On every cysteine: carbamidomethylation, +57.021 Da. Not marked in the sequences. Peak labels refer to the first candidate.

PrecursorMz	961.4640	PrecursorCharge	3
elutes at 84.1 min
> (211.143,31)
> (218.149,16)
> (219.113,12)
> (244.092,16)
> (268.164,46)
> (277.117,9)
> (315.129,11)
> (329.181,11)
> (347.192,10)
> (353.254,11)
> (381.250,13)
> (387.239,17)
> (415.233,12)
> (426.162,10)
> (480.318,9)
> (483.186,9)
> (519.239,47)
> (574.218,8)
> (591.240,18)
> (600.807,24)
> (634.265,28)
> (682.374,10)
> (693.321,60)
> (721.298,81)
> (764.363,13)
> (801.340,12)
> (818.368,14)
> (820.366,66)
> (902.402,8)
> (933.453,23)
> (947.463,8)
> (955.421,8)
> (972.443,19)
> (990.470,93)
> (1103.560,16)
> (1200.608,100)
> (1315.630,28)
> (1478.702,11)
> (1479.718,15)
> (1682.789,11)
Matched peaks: 211.143 -> internal-PL; 218.149 -> y2; 219.113 -> b2; 244.092 -> internal-EN; 268.164 -> internal-PLG; 277.117 -> internal-FE; 315.129 -> internal-NEA; 329.181 -> y3-H2O; 347.192 -> y3; 381.250 -> internal-PLGL; 415.233 -> internal-PLGF; 426.162 -> internal-FYD; 480.318 -> internal-PLGLV; 483.186 -> internal-GFYD; 519.239 -> y5; 574.218 -> b5-NH3; 591.240 -> b5; 600.807 -> y12++; 634.265 -> y6; 693.321 -> internal-PLGFYD; 721.298 -> y7; 801.340 -> b8-NH3; 818.368 -> b8; 820.366 -> y8; 933.453 -> y9; 972.443 -> b10-H2O; 1103.560 -> y11; 1315.630 -> y13; 1478.702 -> y14
Rank 1: AFENEAGVTAPLGFYDPLGLVSDGDEAK
ID confidence: secure
Molecular formula: C129H192N30O45; Monoisotopic mass: 2881.3658 Da; Precursor error: +1.5 ppm; Explained intensity: 69%; Bond coverage: 14 of 27; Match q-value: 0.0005; From protein: Protein fucoxanthin chlorophyll a/c protein (PTTT1_LOCUS16897, A0A8J9S4P9); Position in protein: 34-61; Protein's organism: Phaeodactylum tricornutum; Observed mass: 2881.370 Da; Termini: one end was not made by the enzyme

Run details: The specimen is from Phaeodactylum tricornutum. The proteins underwent trypsin digestion. Run on Q Exactive Plus.